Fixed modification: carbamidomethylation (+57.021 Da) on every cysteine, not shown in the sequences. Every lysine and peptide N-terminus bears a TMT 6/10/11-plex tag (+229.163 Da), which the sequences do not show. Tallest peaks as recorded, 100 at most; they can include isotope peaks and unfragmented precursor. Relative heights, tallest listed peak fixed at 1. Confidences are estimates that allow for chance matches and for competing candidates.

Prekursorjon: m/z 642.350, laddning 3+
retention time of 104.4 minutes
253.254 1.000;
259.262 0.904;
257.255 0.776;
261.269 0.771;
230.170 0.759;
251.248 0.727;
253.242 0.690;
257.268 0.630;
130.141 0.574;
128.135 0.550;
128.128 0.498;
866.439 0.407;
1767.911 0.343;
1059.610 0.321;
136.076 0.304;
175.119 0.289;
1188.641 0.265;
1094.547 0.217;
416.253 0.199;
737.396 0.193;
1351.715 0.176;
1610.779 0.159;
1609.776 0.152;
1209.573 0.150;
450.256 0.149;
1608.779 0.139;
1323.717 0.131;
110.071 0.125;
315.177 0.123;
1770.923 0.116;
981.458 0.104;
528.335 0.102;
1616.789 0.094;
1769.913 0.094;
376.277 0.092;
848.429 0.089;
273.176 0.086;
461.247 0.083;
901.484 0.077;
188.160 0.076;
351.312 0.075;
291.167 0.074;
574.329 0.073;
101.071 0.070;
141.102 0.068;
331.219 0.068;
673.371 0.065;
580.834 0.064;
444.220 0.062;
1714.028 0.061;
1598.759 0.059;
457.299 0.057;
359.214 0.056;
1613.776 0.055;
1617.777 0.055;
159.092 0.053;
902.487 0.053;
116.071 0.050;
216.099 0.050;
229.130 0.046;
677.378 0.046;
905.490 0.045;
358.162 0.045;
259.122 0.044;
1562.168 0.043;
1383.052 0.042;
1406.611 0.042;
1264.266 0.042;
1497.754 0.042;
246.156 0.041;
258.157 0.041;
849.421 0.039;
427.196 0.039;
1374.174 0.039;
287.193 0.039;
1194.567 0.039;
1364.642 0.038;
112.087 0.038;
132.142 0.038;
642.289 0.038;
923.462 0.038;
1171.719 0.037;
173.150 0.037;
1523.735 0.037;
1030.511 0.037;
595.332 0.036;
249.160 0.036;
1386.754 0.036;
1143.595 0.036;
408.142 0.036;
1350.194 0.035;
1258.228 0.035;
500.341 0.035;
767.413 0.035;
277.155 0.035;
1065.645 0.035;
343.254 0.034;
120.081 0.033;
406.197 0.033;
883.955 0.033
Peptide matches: {"EKDIDEYISQAR": "secure"}
Modified residues: only the fixed ones | Calculated mass: 1924.0308 Da | Explained intensity: 38% | Cleavages seen: 10 of 11 | Protein: BCL2-associated athanogene 6 (MGAL_10B069681, A0A8B6G586) | Taxon: Mytilus galloprovincialis | Measured neutral mass: 1924.028 Da | Residues whose order the peaks leave open: S9-Q10
Peak labels: 101.07 = immonium Q, 112.09 = immonium R-NH3, 128.13 = tag reporter, 128.14 = tag reporter, 130.14 = tag reporter, 136.08 = immonium Y, 175.12 = y1+, 229.13 = y2-NH3+, 230.17 = cleaved tag, 246.16 = y2+, 331.22 = a1+, 358.16 = internal-IDE, 359.21 = b1+, 406.20 = internal-EYI, 408.14 = internal-DEY, 416.25 = b3++, 444.22 = y4-NH3+, 461.25 = y4+, 574.33 = y5+, 737.40 = y6+, 767.41 = b9-H2O++, 848.43 = y7-H2O+, 866.44 = y7+, 981.46 = y8+, 1059.61 = b5+, 1094.55 = y9+, 1188.64 = b6+, 1209.57 = y10+, 1323.72 = a7+, 1351.72 = b7+

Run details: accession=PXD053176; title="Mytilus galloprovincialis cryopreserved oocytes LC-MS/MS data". Taxonomy: Mytilus galloprovincialis. The sample: material: oocytes; multiplexed conditions: seawater control, DMSO 1.5 M, ethylene glycol 1.5 M, each cryoprotectant with flash freezing or monitored slow freezing; fraction: 3. Protease used: trypsin. Spectrometer: LTQ Orbitrap Elite.